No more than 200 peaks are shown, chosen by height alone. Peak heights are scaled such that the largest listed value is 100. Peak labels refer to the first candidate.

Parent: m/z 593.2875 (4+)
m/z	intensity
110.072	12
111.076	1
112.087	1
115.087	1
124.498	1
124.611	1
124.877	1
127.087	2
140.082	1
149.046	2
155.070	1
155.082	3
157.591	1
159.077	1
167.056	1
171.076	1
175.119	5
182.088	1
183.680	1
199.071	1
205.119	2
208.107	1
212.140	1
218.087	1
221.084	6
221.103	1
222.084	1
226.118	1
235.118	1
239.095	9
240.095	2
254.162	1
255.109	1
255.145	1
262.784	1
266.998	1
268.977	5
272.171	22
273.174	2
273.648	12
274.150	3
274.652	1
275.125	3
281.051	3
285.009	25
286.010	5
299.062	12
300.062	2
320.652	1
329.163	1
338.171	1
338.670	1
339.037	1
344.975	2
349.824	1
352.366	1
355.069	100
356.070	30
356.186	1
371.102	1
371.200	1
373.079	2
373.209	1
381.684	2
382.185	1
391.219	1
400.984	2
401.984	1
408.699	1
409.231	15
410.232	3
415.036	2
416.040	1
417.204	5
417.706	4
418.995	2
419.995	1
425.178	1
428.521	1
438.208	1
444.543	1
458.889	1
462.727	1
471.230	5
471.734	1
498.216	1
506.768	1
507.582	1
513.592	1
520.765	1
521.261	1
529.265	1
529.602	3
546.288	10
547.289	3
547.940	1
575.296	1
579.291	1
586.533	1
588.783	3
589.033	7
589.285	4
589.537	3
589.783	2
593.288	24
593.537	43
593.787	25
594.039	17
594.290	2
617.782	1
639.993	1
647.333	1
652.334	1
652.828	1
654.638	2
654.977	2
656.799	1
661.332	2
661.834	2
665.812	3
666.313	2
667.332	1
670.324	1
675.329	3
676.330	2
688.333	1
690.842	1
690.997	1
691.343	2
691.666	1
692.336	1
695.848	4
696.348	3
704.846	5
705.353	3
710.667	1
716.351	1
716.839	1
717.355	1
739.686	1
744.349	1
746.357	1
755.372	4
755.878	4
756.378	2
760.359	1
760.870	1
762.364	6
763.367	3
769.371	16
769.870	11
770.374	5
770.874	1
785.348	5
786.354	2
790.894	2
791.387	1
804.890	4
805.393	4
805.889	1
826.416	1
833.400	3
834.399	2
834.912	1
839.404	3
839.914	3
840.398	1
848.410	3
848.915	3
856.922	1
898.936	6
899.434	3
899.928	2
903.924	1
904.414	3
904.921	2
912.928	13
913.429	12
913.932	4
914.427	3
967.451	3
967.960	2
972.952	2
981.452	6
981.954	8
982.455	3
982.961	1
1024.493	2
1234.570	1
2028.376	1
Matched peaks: y1 +R at 175.12, y2 +P at 272.17, y3 +H at 409.23, y3^2 at 205.12, y4 +H at 546.29, y4^2 at 273.65, y5 +E at 675.33, y5^2 at 338.17, y6 +S at 762.36, y6^2 at 381.68, y7 +A at 833.40, y7^2 at 417.20, y12^2 at 665.81, y14^3 +RV at 529.27, b2 +GP at 155.08, b3 +A at 226.12, b7 at 670.32, b8 +D at 785.35, b9^2 +R at 471.23, b10^2 +V at 520.77, b13^2 +PPS at 661.33, b14^2 +S at 704.85, b15^2 +E at 769.37, b16^2 +A at 804.89, b17^2 +S at 848.41, b18^2 +E at 912.93, b19^2 +H at 981.45, b19^3 at 654.64, y2-H2O at 254.16, y2-NH3 at 255.15, y3-H2O at 391.22, y5-H2O^2 at 329.16, y6-H2O at 744.35, y12-H2O^2 at 656.80, b3-H2O at 208.11, b13-H2O^2 at 652.33, b14-H2O^2 at 695.85, b15-H2O^2 at 760.36, b17-H2O^2 at 839.40, b18-H2O^2 at 903.92, b18-NH3^2 at 904.41, b19-NH3^2 at 972.95, a2 at 127.09, precursor-H2O^4 at 588.78, precursor-NH3^4 at 589.03, precursor^4 at 593.29, internal AS at 159.08, internal HP at 235.12, internal HH at 275.13, internal DRV at 371.20, internal ASEH at 425.18, internal PPSSE at 498.22, imm. H at 110.07, imm. R-NH3 at 112.09, imm. H iso1 at 111.08, y2 iso1 at 273.17, y4^2 iso1 at 274.15, y4^2 iso2 at 274.65, y5^2 iso1 at 338.67, y6^2 iso1 at 382.19, y3 iso1 at 410.23, y7^2 iso1 at 417.71, b9^2 iso1 at 471.73, b10^2 iso1 at 521.26, y4 iso1 at 547.29, precursor-NH3^4 iso1 at 589.29, precursor-NH3^4 iso2 at 589.54, precursor-NH3^4 iso3 at 589.78, precursor^4 iso1 at 593.54, precursor^4 iso2 at 593.79, precursor^4 iso3 at 594.04, b19^3 iso1 at 654.98, b13^2 iso1 at 661.83, y12^2 iso1 at 666.31, y5 iso1 at 676.33, b14-H2O^2 iso1 at 696.35, b14^2 iso1 at 705.35, y6 iso1 at 763.37, b15^2 iso1 at 769.87, b15^2 iso2 at 770.37, b15^2 iso3 at 770.87, b8 iso1 at 786.35, b16^2 iso1 at 805.39, b16^2 iso2 at 805.89, y7 iso1 at 834.40, b17^2 iso1 at 848.92, b18-NH3^2 iso1 at 904.92, b18^2 iso1 at 913.43, b18^2 iso2 at 913.93, b18^2 iso3 at 914.43, b19^2 iso1 at 981.95, b19^2 iso2 at 982.46, b19^2 iso3 at 982.96
Interpretation: GPASSNRDRVPPSSEASEHHPR - firm
Modified residues: none
Molecular formula: C96H152N36O35
Share of listed intensity explained: 59%
From protein: DNA-directed RNA polymerase II subunit GRINL1A (POLR2M, P0CAP2)
Residues: 153-174

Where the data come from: Source species: Homo sapiens. Digestion: trypsin. Ion dissociation was performed by HCD.